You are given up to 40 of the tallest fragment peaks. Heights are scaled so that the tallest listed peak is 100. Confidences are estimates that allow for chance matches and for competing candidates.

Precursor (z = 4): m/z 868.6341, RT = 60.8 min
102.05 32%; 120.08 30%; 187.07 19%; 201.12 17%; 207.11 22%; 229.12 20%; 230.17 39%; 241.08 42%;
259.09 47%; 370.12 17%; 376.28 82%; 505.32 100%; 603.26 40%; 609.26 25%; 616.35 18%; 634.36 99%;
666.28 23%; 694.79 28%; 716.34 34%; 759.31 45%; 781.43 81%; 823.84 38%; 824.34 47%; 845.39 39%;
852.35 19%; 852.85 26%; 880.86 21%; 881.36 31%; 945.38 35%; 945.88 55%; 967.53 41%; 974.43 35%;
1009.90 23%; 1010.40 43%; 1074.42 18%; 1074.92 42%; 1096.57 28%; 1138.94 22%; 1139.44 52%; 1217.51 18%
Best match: [+229.1629]-SC[+45.9877]HLEEGGENGEEGGEEEEVEVSFEEK[+229.1629]
Reliability: firm, 99%
Calculated mass: 3470.5019 Da
Precursor error: +1.5 ppm
Intensity explained: 97%
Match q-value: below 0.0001
Protein match: Ryanodine receptor 1 (Ryr1, E9PZQ0)
Position in protein: 3733-3759
Protein's organism: Mus musculus
Precursor neutral mass: 3470.507 Da
Stretches of unproven order: S1-H3, G7-E9, V22-S23
Identified fragments: y1 376.28, y2 505.32, y3 634.36, y4 781.43, y6 967.53, y7 1096.57, b3 603.26, b4 716.34, b5 845.39, b6 974.43, b9 1217.51, b9^2 609.26, b10^2 666.28, b11^2 694.79, b12^2 759.31, b13^2 823.84, b14^2 852.35, b15^2 880.86, b16^2 945.38, b17^2 1009.90, b18^2 1074.42, b19^2 1138.94, y3-18 616.35, int EG 187.07, int EV-28 201.12, int EV 229.12, int EE-18 241.08, int EE 259.09, immonium E 102.05, immonium F 120.08, cleaved tag 230.17, b13^2 13C 824.34, b14^2 13C 852.85, b15^2 13C 881.36, b16^2 13C 945.88, b17^2 13C 1010.40, b18^2 13C 1074.92, b19^2 13C 1139.44

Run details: Species sampled: Mus musculus. Experimental condition: strain: C57BL/6J; material: quadriceps muscle; extract: TiO2 phosphopeptide enrichment (acetyl-lysine flow-through); sex: male; mixed groups: young, aged, aged + Corylin, pooled reference. Protein cleavage by trypsin. Acquisition was done on Orbitrap Fusion Lumos.